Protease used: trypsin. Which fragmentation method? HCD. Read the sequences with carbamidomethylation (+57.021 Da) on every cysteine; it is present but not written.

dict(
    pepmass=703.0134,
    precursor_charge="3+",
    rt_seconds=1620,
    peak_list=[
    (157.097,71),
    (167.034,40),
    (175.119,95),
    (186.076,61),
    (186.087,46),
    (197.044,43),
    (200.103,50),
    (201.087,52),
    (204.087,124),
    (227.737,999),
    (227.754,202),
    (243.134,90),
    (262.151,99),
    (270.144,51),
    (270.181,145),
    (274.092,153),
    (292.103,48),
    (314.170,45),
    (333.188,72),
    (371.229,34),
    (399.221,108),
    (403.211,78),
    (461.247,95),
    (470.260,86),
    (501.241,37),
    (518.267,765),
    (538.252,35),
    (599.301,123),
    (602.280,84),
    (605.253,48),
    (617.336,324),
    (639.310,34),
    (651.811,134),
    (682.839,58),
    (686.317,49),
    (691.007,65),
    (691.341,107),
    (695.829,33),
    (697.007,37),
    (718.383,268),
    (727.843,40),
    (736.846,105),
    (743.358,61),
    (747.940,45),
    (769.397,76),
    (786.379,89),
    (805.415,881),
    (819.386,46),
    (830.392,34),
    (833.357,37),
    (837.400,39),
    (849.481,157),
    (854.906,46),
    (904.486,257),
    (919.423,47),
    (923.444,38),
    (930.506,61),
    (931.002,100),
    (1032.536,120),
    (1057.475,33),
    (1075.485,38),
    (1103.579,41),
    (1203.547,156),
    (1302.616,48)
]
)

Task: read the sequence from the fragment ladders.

The 3+ precursor at m/z 703.0134 corresponds to a neutral mass of 2106.018 Da.

The y-ion series, read from the C-terminus, with a start of 19.018 (water plus a proton):
y1 175.119: +156.101 = R
y2 262.151: +87.032 = S
y3 333.188: +71.037 = A
y4 461.247: +128.059 = Q
y5 518.267: +57.020 = G
y6 617.336: +99.069 = V
y7 718.383: +101.047 = T
y8 805.415: +87.032 = S
y9 904.486: +99.071 = V
y10 1032.536: +128.050 = Q
y11 1103.579: +71.043 = A
MH+ - last y ion: 1003.45 = residues left unassigned

b ladder as read from the N-terminus, with a proton (1.007) as the base:
b ion 157.097: +156.090 = a mass that would fit R, or G + V
b ion 270.181: +113.084 = L/I
b ion 399.221: +129.040 = E
b ion 470.260: +71.039 = A
b ion 599.301: +129.041 = E
b ion 743.358: +144.057 = a mass that would fit G + S
b ion 830.392: +87.034 = S
b ion 1075.485: +245.093 = a mass that would fit M + N
b ion 1203.547: +128.062 = Q
b ion 1302.616: +99.069 = V

b 830.392 plus y 1103.579 differs from the neutral mass plus two protons by 174.06 = tentatively S + S

What the steps support is <gap 156.090>LEAE<gap 144.057>S<gap 174.06>AQVSTVGQASR; they leave the rest open. Leu and Ile weigh the same, so both are written L.

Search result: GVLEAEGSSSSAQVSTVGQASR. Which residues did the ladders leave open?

Gap 156.090 -> GV (156.090)
Gap 144.057 -> GS (144.053)
Gap 174.06 -> SS (174.064)
Whole peptide: calculated 2106.019 Da, measured 2106.018.

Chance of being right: 0.99
Identified fragments: 805.42 (y8); 518.27 (y5); 617.34 (y6); 718.38 (y7); 904.49 (y9); 1203.55 (b13); 270.18 (b3); 599.30 (b6); 1032.54 (y10); 399.22 (b4); 262.15 (y2); 461.25 (y4); 175.12 (y1); 243.13 (internal LE); 470.26 (b5); 403.21 (y8++); 333.19 (y3); 157.10 (b2); 743.36 (b8); 682.84 (y14++); 201.09 (internal EA); 200.10 (internal AQ); 1302.62 (b14); 919.42 (y19++); 854.91 (y18++); 186.09 (internal GQ); 819.39 (y17++); 314.17 (internal LEA); 1103.58 (y11); 1075.49 (b12); 697.01 (parent-H2O+++); 501.24 (y5-NH3); 830.39 (b9); 371.23 (a4); 1057.48 (b12-H2O)